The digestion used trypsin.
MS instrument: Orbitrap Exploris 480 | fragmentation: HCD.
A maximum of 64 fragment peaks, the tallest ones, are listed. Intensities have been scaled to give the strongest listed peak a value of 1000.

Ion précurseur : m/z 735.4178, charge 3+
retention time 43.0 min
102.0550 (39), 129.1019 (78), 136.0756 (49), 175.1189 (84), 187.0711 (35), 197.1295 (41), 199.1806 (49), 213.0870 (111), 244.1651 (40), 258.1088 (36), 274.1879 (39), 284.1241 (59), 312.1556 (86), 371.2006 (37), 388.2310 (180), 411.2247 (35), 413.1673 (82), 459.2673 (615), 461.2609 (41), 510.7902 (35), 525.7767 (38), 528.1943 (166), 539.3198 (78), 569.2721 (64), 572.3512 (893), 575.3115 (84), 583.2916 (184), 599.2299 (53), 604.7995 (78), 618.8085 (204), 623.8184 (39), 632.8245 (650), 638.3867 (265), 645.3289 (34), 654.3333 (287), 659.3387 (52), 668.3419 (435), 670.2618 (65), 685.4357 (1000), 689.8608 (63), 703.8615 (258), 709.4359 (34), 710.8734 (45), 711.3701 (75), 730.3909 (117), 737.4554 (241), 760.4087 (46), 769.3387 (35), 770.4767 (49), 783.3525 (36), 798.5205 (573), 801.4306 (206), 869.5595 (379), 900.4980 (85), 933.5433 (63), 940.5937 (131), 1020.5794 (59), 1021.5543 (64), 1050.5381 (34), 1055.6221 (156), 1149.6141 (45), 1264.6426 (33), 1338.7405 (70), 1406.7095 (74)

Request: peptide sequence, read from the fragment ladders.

Converting the precursor at m/z 735.4178 (3+) to neutral mass gives 2203.232 Da.

Here is the y series, read from the C-terminus and starting from water plus a proton (19.018):
y1 175.1189: +156.1011 = R
y2 274.1879: +99.0690 = V
y3 388.2310: +114.0431 = N
y4 459.2673: +71.0363 = A
y5 572.3512: +113.0839 = L/I
y6 685.4357: +113.0845 = L/I
y7 798.5205: +113.0848 = L/I
y8 869.5595: +71.0390 = A
y9 940.5937: +71.0342 = A
y10 1055.6221: +115.0284 = D
MH+ - last y ion: 1148.62 = unidentified residues

Stepping through the b ions from the N-terminus, beginning from a proton (1.007):
b2 197.1295: +196.1222 = a gap that could be P + V
b3 312.1556: +115.0261 = D
b4 411.2247: +99.0691 = V
b5 539.3198: +128.0951 = K
b6 638.3867: +99.0669 = V
b7 737.4554: +99.0687 = V
b 1020.5794: +283.1240 = a gap that could be P + W
b 1149.6141: +129.0347 = E
b 1264.6426: +115.0285 = D
b 1406.7095: +142.0669 = possibly A + A

Combined: <gap 196.1222>DVKVV<gap 283.1240>EDAALLLANVR. These steps give only the mass of each gap. Read L as L or I.

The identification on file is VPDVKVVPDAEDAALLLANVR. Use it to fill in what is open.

196.1222 Da is VP, whose residues add up to 196.121.
283.1240 Da is PDA, whose residues add up to 283.117.
The peptide's calculated mass is 2203.221 Da.

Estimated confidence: firm, 99%
Peak identities: 102.0550 (imm(E)); 175.1189 (y1); 187.0711 (int. DA); 197.1295 (b2); 213.0870 (int. PD); 258.1088 (int. DAA); 274.1879 (y2); 284.1241 (int. PDA); 312.1556 (b3); 371.2006 (y3-NH3); 388.2310 (y3); 411.2247 (b4); 413.1673 (int. PDAE); 459.2673 (y4); 510.7902 (b10(2+)); 528.1943 (int. PDAED); 539.3198 (b5); 572.3512 (y5); 575.3115 (b11(2+)); 599.2299 (int. PDAEDA); 623.8184 (b12-H2O(2+)); 632.8245 (b12(2+)); 638.3867 (b6); 659.3387 (b13-H2O(2+)); 668.3419 (b13(2+)); 685.4357 (y6); 703.8615 (b14(2+)); 737.4554 (b7); 760.4087 (b15(2+)); 798.5205 (y7); 869.5595 (y8); 900.4980 (b18-NH3(2+)); 940.5937 (y9); 1020.5794 (b10); 1055.6221 (y10); 1149.6141 (b11); 1264.6426 (b12); 1406.7095 (b14)
Looks chimeric with: LRMLTDAVTSDASQIYELYGIDIKPK (4+), giving 244.1651 (y2); 730.3909 (b6); 770.4767 (y7); 801.4306 (b7); 933.5433 (y8)